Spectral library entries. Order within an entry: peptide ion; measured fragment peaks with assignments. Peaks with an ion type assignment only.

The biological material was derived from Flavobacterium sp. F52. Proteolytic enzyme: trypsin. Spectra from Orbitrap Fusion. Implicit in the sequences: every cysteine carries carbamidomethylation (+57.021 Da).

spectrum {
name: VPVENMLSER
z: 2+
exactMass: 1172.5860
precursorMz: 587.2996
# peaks
537.7637=100.0(y9^2) 878.3994=64.9(y7) 977.4685=37.6(y8) 749.3571=29.6(y6) 1074.5236=14.1(y9) 504.2750=13.0(y4) 635.3146=11.8(y5) 529.2529=7.8(y9-NH3^2) 391.1926=7.5(y3) 861.3765=5.3(y7-NH3)
860.3912=5.1(y7-H2O) 326.1711=4.4(internal PVE) 440.2128=3.1(internal PVEN) 578.7847=2.9(prec-NH3^2) 425.2392=2.9(b4) 571.2526=2.9(internal PVENM) 296.1978=2.5(b3) 732.3329=1.9(y6-NH3) 528.7584=1.6(y9-H2O^2) 304.1602=1.6(y2)
343.1602=1.6(internal VEN) 783.4039=1.3(b7) 374.1649=1.1(y3-NH3) 960.4410=1.0(y8-NH3) 670.3195=1.0(b6) 578.2974=1.0(prec-H2O^2)
}
Match confidence: 0.99

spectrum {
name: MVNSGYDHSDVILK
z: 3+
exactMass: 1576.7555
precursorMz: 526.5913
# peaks
674.3298=100.0(y12^2) 617.3063=52.2(y11^2) 665.8181=43.0(y12-NH3^2) 724.3650=34.0(y13^2 M+1) 723.8597=20.3(y13^2) 674.4041=17.1(y6) 260.1960=16.7(y2) 573.7947=16.4(y10^2) 715.3522=15.5(y13-NH3^2) 463.7495=14.5(y8^2)
811.4590=13.4(y7) 665.3229=10.2(y12-H2O^2) 345.1585=9.2(b3) 406.2352=7.0(y7^2) 545.2825=6.8(y9^2) 231.1160=6.5(b2) 608.8027=5.6(y11-NH3^2) 608.2989=5.2(y11-H2O^2)
}
Match confidence: 0.99

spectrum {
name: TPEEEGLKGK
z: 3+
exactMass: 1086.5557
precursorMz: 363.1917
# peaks
502.3333=100.0(y5) 631.3748=97.3(y6) 760.4167=94.5(y7) 332.2277=74.3(y3) 436.2280=66.4(y8-H2O^2) 889.4631=55.7(y8) 613.3606=54.6(y6-H2O) 356.1470=52.2(internal PEE) 329.5082=44.1(y9^3) 493.7595=36.9(y9^2)
542.2076=36.9(internal PEEEG) 445.2343=33.1(y8^2) 485.1899=26.6(internal PEEE) 315.2037=22.4(y3-NH3) 307.1871=22.2(y6-H2O^2) 227.1043=20.7(internal PE) 299.2096=19.3(internal GLK) 655.2902=19.0(internal PEEEGL) 371.7075=14.8(y7-H2O^2) 204.1368=14.0(y2)
871.4556=12.9(y8-H2O) 429.1933=12.6(internal EEGL) 485.3074=9.5(y5-NH3)
}
Match confidence: 0.99